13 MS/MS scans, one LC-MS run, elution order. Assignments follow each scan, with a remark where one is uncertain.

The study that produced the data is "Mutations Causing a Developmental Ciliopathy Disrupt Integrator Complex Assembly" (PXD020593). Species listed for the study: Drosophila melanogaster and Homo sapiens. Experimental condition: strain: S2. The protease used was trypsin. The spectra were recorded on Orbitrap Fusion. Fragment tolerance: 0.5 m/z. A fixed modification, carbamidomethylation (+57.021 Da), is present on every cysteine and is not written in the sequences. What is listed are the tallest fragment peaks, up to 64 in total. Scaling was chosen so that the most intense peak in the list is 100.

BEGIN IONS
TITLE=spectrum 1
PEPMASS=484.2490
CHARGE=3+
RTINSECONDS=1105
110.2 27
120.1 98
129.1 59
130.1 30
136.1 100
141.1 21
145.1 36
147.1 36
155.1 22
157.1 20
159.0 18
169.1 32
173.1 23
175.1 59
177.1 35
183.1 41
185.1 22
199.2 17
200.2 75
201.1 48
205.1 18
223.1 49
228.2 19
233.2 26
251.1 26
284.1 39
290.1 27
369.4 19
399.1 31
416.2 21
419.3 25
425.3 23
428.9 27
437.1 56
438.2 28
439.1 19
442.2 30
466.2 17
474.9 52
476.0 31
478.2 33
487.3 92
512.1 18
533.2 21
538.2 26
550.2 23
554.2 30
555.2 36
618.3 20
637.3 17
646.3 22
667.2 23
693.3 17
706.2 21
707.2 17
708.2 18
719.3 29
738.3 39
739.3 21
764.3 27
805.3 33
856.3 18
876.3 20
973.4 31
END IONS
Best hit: NLSYPASYLSAHK [0.90]
Elemental formula: C66H99N17O20
Calculated monoisotopic mass: 1449.7252 Da
Bonds covered: 8 of 12
Ion assignments: 147.1: y(1) | 284.1: y(2) | 442.2: y(4) | 555.2: y(5) | 805.3: y(7) | 876.3: y(8) | 973.4: y(9) | 487.3: y(9)(2+) | 228.2: b(2) | 646.3: b(6) | 538.2: y(5)-17 | 200.2: a(2) | 136.1: Y immonium

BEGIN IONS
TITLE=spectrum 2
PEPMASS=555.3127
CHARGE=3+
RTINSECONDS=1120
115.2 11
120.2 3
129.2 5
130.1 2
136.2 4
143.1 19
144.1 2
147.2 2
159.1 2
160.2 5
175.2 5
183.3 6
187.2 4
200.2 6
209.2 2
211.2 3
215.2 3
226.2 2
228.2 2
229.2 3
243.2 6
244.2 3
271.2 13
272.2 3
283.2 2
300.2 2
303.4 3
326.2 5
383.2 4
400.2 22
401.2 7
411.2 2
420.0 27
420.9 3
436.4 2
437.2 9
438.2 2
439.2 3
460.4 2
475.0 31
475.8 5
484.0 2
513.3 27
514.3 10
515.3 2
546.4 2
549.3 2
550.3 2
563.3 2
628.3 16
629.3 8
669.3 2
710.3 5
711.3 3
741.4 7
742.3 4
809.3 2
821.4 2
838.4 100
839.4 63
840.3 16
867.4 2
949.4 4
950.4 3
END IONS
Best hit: ERVQNTPPLTKQPR [0.80]
Ion assignments: 175.2: y(1) | 400.2: y(3) | 513.3: b(4) | 383.2: y(3)-17 | 401.2: y(3) iso1 | 514.3: b(4) iso1

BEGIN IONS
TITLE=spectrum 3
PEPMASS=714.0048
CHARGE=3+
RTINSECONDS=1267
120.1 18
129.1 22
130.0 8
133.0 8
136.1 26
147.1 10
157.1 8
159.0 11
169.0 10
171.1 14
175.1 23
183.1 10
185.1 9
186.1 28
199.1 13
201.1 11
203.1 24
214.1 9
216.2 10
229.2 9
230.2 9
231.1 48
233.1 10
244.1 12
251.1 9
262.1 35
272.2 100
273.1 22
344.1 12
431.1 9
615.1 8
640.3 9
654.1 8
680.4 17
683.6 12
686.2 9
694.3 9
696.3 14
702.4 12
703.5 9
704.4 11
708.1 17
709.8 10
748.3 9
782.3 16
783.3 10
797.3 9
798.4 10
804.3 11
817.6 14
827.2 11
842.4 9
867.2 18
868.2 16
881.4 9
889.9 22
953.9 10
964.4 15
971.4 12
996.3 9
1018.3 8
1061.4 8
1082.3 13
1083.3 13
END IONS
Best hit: TPYGQSNLSDLCALDKDSR [0.98]
Elemental formula: C88H142N26O34S
Calculated monoisotopic mass: 2138.9902 Da
Bonds covered: 10 of 18
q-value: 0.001
Protein match: LD47540p (l(2)k09848, Q7K4B2)
Ion assignments: 175.1: y(1) | 262.1: y(2) | 804.3: y(7) | 964.4: y(8) | 640.3: y(11)(2+) | 797.3: y(14)(2+) | 889.9: y(16)(2+) | 971.4: y(17)(2+) | 199.1: b(2) | 748.3: b(7) | 704.4: b(13)(2+) | 157.1: y(1)-18 | 344.1: b(3)-18 | 171.1: a(2) | 708.1: precursor-18(3+) | 136.1: Y immonium

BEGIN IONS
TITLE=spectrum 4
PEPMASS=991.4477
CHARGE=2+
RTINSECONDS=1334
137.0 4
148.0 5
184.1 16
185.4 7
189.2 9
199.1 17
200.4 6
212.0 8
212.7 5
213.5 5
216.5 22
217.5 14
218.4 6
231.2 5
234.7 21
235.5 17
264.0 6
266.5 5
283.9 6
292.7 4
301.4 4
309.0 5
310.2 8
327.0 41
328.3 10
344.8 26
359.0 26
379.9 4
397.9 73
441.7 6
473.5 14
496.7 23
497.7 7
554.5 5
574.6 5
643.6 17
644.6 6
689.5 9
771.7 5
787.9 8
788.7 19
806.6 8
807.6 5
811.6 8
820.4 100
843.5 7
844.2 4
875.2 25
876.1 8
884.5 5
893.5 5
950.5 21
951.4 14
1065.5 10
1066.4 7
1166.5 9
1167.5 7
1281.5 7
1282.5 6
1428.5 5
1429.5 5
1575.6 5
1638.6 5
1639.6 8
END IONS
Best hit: not identified

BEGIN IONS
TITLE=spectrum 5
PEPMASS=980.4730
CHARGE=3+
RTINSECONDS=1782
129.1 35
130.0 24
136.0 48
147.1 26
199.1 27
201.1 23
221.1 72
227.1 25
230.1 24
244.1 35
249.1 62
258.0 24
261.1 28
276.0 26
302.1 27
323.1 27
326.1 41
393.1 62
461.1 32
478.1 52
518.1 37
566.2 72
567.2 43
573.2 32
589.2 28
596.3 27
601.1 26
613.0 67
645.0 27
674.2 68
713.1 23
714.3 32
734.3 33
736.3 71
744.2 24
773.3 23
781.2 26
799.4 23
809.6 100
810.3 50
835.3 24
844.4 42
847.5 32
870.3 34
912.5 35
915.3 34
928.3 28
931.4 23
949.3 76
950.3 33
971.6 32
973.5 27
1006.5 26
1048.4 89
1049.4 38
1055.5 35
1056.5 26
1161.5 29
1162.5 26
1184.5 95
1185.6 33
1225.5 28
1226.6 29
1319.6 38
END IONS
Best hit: not identified

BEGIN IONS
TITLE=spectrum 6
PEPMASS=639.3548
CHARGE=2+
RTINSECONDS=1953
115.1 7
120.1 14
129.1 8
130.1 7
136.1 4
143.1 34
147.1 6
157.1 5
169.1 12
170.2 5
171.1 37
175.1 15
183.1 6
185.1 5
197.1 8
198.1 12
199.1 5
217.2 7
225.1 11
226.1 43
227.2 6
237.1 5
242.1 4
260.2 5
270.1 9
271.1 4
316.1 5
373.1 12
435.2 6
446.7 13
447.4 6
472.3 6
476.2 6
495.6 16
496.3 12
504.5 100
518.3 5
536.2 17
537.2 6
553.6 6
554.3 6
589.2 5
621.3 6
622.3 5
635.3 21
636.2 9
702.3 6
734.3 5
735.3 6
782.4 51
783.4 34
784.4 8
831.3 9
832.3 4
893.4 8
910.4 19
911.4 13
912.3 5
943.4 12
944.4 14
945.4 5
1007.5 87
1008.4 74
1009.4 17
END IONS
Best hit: TTMIELITDLK [0.90]
Elemental formula: C56H100N12O19S
Calculated monoisotopic mass: 1276.6948 Da
Bonds covered: 6 of 10
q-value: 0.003
Ion assignments: 147.1: y(1) | 260.2: y(2) | 476.2: y(4) | 702.3: y(6) | 831.3: y(7) | 944.4: y(8) | 447.4: b(4) | 129.1: y(1)-18 | 242.1: y(2)-18 | 185.1: b(2)-18 | 316.1: b(3)-18 | 175.1: a(2) | 832.3: y(7) iso1 | 945.4: y(8) iso1

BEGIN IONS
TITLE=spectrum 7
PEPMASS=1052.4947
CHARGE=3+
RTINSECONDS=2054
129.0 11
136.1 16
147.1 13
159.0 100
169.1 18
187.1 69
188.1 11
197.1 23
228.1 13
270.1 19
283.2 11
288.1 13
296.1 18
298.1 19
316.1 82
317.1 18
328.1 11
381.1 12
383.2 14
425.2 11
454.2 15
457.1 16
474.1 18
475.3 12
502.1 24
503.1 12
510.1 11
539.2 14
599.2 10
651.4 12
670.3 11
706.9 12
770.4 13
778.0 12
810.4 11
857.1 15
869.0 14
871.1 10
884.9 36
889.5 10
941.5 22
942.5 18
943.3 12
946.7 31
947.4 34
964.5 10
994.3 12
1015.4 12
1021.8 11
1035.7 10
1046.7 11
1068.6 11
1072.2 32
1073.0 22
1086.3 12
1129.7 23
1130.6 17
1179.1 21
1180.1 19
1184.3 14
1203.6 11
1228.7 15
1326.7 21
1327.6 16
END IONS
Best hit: no peptide assigned

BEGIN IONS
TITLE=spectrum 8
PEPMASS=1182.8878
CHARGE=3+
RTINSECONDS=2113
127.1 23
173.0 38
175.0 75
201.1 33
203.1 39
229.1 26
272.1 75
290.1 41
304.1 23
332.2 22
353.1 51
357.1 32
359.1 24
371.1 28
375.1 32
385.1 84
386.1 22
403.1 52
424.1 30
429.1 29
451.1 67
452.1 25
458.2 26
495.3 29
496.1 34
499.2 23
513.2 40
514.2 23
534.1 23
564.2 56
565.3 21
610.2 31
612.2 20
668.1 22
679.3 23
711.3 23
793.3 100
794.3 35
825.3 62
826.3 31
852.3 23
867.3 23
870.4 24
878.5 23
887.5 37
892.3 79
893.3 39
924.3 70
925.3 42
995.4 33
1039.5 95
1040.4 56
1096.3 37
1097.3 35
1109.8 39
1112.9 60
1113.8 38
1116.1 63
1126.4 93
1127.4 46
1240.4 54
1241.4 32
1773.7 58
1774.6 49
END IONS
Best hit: no reliable match

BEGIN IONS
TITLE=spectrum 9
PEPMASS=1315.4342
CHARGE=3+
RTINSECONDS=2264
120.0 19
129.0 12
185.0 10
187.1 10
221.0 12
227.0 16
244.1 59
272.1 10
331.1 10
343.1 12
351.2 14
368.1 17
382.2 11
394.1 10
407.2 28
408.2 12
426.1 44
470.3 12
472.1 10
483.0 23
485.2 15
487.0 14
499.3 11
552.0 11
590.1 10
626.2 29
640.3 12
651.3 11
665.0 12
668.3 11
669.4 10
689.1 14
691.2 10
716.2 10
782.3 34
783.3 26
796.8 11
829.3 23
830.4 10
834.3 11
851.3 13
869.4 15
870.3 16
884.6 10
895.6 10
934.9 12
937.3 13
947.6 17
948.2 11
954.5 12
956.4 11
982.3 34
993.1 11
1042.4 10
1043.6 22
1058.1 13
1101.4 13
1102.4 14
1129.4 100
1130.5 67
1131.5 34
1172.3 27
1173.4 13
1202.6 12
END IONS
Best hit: unidentified

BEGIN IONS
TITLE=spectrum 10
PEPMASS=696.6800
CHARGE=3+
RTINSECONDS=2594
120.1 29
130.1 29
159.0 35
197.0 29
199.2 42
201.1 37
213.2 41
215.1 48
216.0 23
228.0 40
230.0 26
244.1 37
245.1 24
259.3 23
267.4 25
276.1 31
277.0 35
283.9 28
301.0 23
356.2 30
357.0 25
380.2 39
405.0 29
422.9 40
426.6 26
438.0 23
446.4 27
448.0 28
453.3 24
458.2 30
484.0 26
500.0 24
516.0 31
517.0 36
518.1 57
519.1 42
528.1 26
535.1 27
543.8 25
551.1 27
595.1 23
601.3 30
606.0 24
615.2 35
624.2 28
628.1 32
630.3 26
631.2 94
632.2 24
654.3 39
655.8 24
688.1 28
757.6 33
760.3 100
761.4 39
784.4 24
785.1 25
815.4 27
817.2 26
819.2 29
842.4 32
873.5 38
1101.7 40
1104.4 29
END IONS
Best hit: DNLNESWQDLLELIETR [0.99]
Elemental formula: C90H142N24O33
Calculated monoisotopic mass: 2087.0171 Da
Bonds covered: 9 of 16
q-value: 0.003
Ion assignments: 276.1: y(2) | 405.0: y(3) | 518.1: y(4) | 631.2: y(5) | 760.3: y(6) | 873.5: y(7) | 1101.7: y(9) | 551.1: y(9)(2+) | 615.2: y(10)(2+) | 230.0: b(2) | 842.4: b(14)(2+) | 655.8: b(11)-18(2+) | 159.0: W immonium | 632.2: y(5) iso1 | 761.4: y(6) iso1

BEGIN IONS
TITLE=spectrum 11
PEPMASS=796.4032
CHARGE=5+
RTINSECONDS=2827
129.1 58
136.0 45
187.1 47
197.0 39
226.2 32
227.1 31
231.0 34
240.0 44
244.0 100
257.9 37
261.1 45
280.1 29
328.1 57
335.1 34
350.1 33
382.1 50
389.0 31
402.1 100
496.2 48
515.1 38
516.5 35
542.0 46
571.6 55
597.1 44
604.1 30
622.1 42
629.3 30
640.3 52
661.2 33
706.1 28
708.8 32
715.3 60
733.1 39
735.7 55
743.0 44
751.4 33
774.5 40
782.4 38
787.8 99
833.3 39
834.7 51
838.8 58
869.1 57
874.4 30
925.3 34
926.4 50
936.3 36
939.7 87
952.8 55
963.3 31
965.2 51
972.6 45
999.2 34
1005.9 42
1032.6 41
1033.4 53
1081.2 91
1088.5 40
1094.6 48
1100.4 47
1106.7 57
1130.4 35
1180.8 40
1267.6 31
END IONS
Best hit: no reliable match

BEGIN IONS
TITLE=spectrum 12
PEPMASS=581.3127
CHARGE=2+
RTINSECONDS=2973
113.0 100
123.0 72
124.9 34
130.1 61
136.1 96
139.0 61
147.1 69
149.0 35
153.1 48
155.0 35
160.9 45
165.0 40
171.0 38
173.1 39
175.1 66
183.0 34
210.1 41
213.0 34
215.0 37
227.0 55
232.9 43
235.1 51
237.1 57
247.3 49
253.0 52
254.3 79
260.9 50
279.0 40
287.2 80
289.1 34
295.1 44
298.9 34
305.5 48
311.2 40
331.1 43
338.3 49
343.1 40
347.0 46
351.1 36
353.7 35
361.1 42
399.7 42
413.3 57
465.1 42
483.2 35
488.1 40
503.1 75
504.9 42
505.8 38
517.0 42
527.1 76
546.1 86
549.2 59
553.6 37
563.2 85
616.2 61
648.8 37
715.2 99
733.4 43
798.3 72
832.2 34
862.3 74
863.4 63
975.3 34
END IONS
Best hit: unassigned

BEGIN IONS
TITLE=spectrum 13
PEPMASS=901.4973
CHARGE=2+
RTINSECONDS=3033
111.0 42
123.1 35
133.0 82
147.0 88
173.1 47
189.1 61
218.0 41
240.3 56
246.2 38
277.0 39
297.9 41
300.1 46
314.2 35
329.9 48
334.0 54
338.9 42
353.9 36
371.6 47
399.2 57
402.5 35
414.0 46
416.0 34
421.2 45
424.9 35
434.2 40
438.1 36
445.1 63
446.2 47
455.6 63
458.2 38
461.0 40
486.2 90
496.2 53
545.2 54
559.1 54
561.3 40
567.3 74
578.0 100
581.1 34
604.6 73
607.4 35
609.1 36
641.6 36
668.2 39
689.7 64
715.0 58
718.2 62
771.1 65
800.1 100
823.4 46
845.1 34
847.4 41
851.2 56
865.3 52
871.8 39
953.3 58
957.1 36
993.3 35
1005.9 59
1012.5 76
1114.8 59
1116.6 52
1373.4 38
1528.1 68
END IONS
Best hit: no confident match